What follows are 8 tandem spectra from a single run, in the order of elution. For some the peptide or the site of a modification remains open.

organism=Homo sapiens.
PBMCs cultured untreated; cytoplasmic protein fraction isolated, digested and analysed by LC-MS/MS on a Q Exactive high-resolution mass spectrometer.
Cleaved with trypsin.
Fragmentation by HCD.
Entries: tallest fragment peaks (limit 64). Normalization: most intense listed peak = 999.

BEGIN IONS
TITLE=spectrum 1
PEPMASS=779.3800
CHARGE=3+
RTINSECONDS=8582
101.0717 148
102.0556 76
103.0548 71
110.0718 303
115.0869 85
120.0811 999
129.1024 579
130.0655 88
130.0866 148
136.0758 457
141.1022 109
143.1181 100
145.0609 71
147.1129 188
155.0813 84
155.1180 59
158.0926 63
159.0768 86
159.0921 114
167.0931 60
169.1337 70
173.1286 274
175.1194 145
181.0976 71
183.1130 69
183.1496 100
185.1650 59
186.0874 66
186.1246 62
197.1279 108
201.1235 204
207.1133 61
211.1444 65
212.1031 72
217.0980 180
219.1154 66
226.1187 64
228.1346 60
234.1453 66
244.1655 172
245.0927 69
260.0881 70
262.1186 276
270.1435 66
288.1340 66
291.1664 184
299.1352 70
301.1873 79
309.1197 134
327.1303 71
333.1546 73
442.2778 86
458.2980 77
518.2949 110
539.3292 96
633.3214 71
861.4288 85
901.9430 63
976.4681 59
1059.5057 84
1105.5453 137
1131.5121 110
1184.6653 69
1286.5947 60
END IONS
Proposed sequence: FNASIAYDRHLWEVDVQGSK as its M+1 isotope
ID confidence: fairly confident, 90%
Modifications: none; Protein: Argininosuccinate lyase (ASL, P04424); Measured neutral mass: 2335.118 Da (M+1 peak)
Fragment matches: 101.0717 -> imm(Q) | 102.0556 -> imm(E) | 110.0718 -> imm(H) | 120.0811 -> imm(F) | 129.1024 -> y1-H2O | 130.0866 -> y1-NH3 | 136.0758 -> imm(Y) | 147.1129 -> y1 | 159.0921 -> imm(W) | 234.1453 -> y2 | 245.0927 -> b2-NH3 | 262.1186 -> b2 | 291.1664 -> y3 | 333.1546 -> b3 | 518.2949 -> y5 | 633.3214 -> y6 | 861.4288 -> y8 | 901.9430 -> y15++

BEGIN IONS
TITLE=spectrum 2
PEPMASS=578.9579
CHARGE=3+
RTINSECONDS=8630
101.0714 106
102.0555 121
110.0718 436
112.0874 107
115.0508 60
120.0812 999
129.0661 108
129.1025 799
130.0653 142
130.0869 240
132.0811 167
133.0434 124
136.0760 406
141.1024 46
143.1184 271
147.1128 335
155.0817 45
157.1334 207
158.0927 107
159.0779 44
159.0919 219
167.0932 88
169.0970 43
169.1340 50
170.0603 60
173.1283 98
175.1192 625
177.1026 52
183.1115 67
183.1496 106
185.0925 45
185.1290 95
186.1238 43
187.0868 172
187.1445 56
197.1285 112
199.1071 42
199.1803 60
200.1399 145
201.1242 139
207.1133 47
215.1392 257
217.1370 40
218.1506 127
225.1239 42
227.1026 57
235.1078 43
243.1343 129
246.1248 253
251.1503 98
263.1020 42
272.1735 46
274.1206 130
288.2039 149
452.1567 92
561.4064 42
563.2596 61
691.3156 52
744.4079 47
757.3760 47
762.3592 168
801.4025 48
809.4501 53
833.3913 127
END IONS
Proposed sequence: EILTTAC[Carbamidomethyl]LAAQC[Carbamidomethyl]IDR
ID confidence: fairly confident, 90%
Modifications: carbamidomethylation on C7 and carbamidomethylation on C12; Protein: Myotubularin-related protein 9 (MTMR9, Q96QG7); Measured neutral mass: 1733.852 Da
Fragment matches: 101.0714 -> imm(Q) | 102.0555 -> a1 | 112.0874 -> imm(R-NH3) | 133.0434 -> imm(C(cam)) | 158.0927 -> y1-NH3 | 175.1192 -> y1 | 215.1392 -> a2 | 225.1239 -> b2-H2O | 243.1343 -> b2 | 563.2596 -> y4 | 691.3156 -> y5 | 762.3592 -> y6 | 833.3913 -> y7

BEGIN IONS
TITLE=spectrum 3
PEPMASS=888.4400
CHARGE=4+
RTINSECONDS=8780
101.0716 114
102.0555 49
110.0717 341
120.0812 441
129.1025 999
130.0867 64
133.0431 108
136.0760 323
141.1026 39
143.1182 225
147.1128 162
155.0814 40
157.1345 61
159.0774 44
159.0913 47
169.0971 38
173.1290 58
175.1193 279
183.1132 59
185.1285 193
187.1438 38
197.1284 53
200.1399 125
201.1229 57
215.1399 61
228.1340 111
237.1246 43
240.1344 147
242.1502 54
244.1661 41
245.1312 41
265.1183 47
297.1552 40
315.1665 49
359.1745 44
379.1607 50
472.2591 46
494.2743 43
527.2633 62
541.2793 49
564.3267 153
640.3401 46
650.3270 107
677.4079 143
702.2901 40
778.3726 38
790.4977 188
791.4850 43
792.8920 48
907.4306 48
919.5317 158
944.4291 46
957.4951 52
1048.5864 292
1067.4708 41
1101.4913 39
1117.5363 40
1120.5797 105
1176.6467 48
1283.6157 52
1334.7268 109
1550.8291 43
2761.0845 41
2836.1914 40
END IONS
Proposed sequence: LAEAHQQEC[Carbamidomethyl]C[Carbamidomethyl]QKFEQLSESAKEELINFKR
ID confidence: fairly confident, 90%
Modifications: carbamidomethylation on C9 and carbamidomethylation on C10; Protein: Sorting nexin-5 (SNX5, Q9Y5X3); Measured neutral mass: 3549.731 Da
Fragment matches: 101.0716 -> imm(Q) | 102.0555 -> imm(E) | 110.0717 -> imm(H) | 120.0812 -> imm(F) | 133.0431 -> imm(C(cam)) | 157.1345 -> a2 | 175.1193 -> y1 | 185.1285 -> b2 | 564.3267 -> y4 | 650.3270 -> b6 | 677.4079 -> y5 | 778.3726 -> b7 | 790.4977 -> y6 | 907.4306 -> b8 | 919.5317 -> y7 | 1048.5864 -> y8 | 1067.4708 -> b9 | 1334.7268 -> y11 | 1550.8291 -> y13

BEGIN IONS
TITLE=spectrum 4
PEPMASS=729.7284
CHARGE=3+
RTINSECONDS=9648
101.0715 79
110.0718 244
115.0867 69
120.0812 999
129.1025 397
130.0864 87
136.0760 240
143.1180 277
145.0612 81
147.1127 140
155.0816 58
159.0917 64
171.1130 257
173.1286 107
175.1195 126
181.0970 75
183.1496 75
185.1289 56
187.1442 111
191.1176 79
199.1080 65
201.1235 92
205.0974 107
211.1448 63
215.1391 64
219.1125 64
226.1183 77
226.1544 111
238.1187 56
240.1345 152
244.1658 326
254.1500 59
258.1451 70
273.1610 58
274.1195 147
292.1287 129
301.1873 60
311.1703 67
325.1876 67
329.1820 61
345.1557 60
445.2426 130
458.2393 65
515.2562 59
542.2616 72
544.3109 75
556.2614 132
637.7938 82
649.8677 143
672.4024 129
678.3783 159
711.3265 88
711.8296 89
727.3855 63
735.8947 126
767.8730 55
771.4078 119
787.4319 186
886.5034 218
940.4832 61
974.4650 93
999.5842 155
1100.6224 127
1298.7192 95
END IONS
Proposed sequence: VAFGSLAAN[Deamidated]GPTTLVDKVSNPK
ID confidence: confident, 99%
Modifications: deamidation on N9; Protein: Nuclear pore complex protein Nup50 (NUP50, Q9UKX7); Measured neutral mass: 2186.163 Da
Fragment matches: 120.0812 -> imm(F) | 129.1025 -> y1-H2O | 130.0864 -> y1-NH3 | 143.1180 -> a2 | 145.0612 -> internal GS | 147.1127 -> y1 | 155.0816 -> internal GP | 171.1130 -> b2 | 173.1286 -> internal SL-CO | 181.0970 -> internal PT-H2O | 185.1289 -> internal LA | 187.1442 -> internal TL-CO | 191.1176 -> internal AF-CO | 199.1080 -> internal PT | 201.1235 -> internal SL | 205.0974 -> internal FG | 215.1391 -> internal TL | 219.1125 -> internal AF | 226.1544 -> y2-H2O | 240.1345 -> internal GSL-H2O | 244.1658 -> y2 | 258.1451 -> internal GSL | 274.1195 -> internal FGS-H2O | 292.1287 -> internal FGS | 329.1820 -> internal GSLA | 445.2426 -> y4 | 544.3109 -> y5 | 649.8677 -> y12++ | 672.4024 -> y6 | 678.3783 -> y13++ | 727.3855 -> y14-NH3++ | 735.8947 -> y14++ | 771.4078 -> y15++ | 787.4319 -> y7 | 886.5034 -> y8 | 999.5842 -> y9 | 1100.6224 -> y10 | 1298.7192 -> y12

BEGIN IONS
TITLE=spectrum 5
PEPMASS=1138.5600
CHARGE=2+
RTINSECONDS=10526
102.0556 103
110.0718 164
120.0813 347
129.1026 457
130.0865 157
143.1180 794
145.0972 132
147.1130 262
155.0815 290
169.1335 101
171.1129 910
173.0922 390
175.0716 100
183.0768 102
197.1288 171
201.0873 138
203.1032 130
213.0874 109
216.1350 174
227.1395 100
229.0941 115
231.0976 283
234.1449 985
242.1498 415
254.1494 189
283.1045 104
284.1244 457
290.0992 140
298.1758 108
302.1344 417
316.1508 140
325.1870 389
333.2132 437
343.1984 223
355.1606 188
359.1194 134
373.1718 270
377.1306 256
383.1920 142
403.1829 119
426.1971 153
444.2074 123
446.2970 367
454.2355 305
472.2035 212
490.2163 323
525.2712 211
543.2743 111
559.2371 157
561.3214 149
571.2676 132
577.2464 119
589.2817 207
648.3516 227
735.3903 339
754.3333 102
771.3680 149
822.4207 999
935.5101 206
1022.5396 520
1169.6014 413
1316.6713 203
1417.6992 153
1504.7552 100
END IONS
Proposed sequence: AVATEANNSTFFSISSSDLVSK as its M+1 isotope
ID confidence: fairly confident, 90%
Modifications: none; Protein: Vacuolar protein sorting-associated protein 4B (VPS4B, O75351); Measured neutral mass: 2275.105 Da (M+1 peak)
Fragment matches: 102.0556 -> imm(E) | 120.0813 -> imm(F) | 129.1026 -> y1-H2O | 130.0865 -> y1-NH3 | 143.1180 -> a2 | 145.0972 -> internal AT-CO | 147.1130 -> y1 | 155.0815 -> internal AT-H2O | 171.1129 -> b2 | 173.0922 -> internal AT | 175.0716 -> internal SS | 183.0768 -> internal EA-H2O | 201.0873 -> internal EA | 203.1032 -> internal TE-CO | 213.0874 -> internal TE-H2O | 216.1350 -> y2-H2O | 229.0941 -> internal NN | 231.0976 -> internal TE | 234.1449 -> y2 | 242.1498 -> b3 | 284.1244 -> internal ATE-H2O | 290.0992 -> internal SSD | 302.1344 -> internal ATE | 316.1508 -> internal SDL | 325.1870 -> b4-H2O | 333.2132 -> y3 | 343.1984 -> b4 | 373.1718 -> internal ATEA | 377.1306 -> internal SSSD | 403.1829 -> internal SSDL | 446.2970 -> y4 | 454.2355 -> b5-H2O | 525.2712 -> b6-H2O | 543.2743 -> b6 | 561.3214 -> y5 | 648.3516 -> y6 | 735.3903 -> y7 | 754.3333 -> b8-NH3 | 771.3680 -> b8 | 822.4207 -> y8 | 935.5101 -> y9 | 1022.5396 -> y10 | 1169.6014 -> y11 | 1316.6713 -> y12 | 1504.7552 -> y14

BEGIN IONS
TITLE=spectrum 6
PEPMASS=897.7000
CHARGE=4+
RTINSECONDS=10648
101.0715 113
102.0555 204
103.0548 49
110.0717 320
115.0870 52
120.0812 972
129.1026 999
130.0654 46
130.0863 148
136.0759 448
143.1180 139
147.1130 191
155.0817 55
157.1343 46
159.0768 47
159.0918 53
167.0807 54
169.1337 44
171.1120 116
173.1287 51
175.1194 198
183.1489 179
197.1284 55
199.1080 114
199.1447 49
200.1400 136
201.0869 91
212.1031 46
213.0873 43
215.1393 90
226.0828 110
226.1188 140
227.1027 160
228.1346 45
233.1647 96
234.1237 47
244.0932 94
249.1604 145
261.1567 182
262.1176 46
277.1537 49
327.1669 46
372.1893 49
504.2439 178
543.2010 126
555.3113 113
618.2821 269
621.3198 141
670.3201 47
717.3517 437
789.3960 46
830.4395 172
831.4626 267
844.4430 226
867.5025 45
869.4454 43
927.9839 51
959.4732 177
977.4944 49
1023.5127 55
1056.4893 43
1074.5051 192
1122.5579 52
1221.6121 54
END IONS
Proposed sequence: YLKSEPIPESN[Deamidated]DGPVKVVVAENFDEIVNNENK
ID confidence: leaning, 80%
Next best: YLKSEPIPESNDGPVKVVVAEN[Deamidated]FDEIVNNENK, doubtful, 5%
Protein: Protein disulfide-isomerase A3 (PDIA3, P30101); Measured neutral mass: 3586.771 Da
Fragment matches for the first candidate: 102.0555 -> imm(E) | 120.0812 -> imm(F) | 129.1026 -> y1-H2O | 130.0863 -> y1-NH3 | 136.0759 -> imm(Y) | 143.1180 -> internal VA-CO | 147.1130 -> y1 | 155.0817 -> internal GP | 169.1337 -> internal PV-CO | 171.1120 -> internal VA | 197.1284 -> internal PV | 199.1080 -> internal EP-CO | 199.1447 -> internal VV | 201.0869 -> internal AE | 226.0828 -> internal EN-H2O | 227.1027 -> internal EP | 234.1237 -> internal NF-CO | 244.0932 -> internal EN | 249.1604 -> a2 | 261.1567 -> y2 | 262.1176 -> internal NF | 277.1537 -> b2 | 372.1893 -> y3-H2O | 504.2439 -> y4 | 618.2821 -> y5 | 621.3198 -> b5 | 717.3517 -> y6 | 830.4395 -> y7 | 831.4626 -> b7 | 869.4454 -> b16-H2O++ | 927.9839 -> b17++ | 959.4732 -> y8 | 977.4944 -> b18++ | 1056.4893 -> y9-H2O | 1074.5051 -> y9

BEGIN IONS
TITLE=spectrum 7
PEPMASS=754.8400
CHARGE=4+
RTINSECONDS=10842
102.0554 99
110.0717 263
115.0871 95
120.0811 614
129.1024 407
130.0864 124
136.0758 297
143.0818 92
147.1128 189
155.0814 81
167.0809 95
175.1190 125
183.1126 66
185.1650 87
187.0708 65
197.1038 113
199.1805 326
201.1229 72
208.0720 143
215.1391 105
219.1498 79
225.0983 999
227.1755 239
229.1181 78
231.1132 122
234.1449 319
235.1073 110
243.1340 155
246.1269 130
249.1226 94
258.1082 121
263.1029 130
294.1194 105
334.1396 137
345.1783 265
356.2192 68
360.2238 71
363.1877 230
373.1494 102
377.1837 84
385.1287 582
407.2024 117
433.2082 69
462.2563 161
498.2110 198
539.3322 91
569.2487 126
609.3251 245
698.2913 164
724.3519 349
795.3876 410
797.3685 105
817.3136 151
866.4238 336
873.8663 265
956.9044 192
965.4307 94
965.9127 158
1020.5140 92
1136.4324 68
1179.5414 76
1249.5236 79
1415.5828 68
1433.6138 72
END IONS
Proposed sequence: [Acetyl]-SHC[Carbamidomethyl]IAEVENDEMPADLPSLAADFVESK
ID confidence: fairly confident, 90%
Modifications: acetylation on the N-terminus and carbamidomethylation on C3; Protein: Albumin (ALB, P02768); Measured neutral mass: 3015.331 Da
Fragment matches: 102.0554 -> a1 | 110.0717 -> imm(H) | 120.0811 -> imm(F) | 129.1024 -> y1-H2O | 130.0864 -> y1-NH3 | 147.1128 -> y1 | 234.1449 -> y2 | 258.1082 -> internal AAD | 334.1396 -> internal ADF | 345.1783 -> y3-H2O | 363.1877 -> y3 | 433.2082 -> internal ADFV | 462.2563 -> y4 | 609.3251 -> y5 | 724.3519 -> y6 | 795.3876 -> y7 | 866.4238 -> y8

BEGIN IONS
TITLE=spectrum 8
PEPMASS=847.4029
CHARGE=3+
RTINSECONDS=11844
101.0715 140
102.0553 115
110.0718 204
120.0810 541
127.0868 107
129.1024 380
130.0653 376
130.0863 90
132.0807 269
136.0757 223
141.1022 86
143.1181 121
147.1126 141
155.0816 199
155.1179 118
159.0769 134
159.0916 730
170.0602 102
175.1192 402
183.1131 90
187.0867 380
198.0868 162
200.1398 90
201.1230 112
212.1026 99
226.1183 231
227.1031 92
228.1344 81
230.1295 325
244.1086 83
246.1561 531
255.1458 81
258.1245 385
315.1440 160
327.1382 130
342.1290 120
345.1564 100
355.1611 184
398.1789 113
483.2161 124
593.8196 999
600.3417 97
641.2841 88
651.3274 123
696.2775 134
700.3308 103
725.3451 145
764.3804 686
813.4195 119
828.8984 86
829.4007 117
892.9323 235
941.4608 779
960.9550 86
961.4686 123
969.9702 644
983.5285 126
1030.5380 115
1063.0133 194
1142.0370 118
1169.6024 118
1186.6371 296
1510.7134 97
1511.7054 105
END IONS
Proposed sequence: AWGTWGPGAEPEDWGILGREEAR
ID confidence: confident, 99%
Modifications: none; Protein: Apolipoprotein B receptor (APOBR, Q0VD83); Measured neutral mass: 2539.187 Da
Fragment matches: 102.0553 -> imm(E) | 127.0868 -> internal GP-CO | 155.0816 -> internal GP | 159.0769 -> internal GT | 159.0916 -> imm(W) | 175.1192 -> y1 | 212.1026 -> internal GPG | 226.1183 -> internal PGA | 227.1031 -> internal EP | 230.1295 -> a2 | 244.1086 -> y4-NH3++ | 246.1561 -> y2 | 258.1245 -> b2 | 315.1440 -> b3 | 342.1290 -> internal PED | 345.1564 -> internal WGT | 355.1611 -> internal PGAE | 398.1789 -> b4-H2O | 593.8196 -> y10++ | 641.2841 -> b6-H2O | 651.3274 -> y11++ | 700.3308 -> y6-NH3 | 764.3804 -> y13++ | 813.4195 -> y7-NH3 | 828.8984 -> y14++ | 829.4007 -> y14++ 13C | 892.9323 -> y16++ | 941.4608 -> y17++ | 960.9550 -> y18-H2O++ | 961.4686 -> y18-NH3++ | 969.9702 -> y18++ | 983.5285 -> y9-NH3 | 1063.0133 -> y19++ | 1142.0370 -> y21++ | 1169.6024 -> y10-NH3 | 1186.6371 -> y10 | 1510.7134 -> y13-NH3 | 1511.7054 -> y13-NH3 13C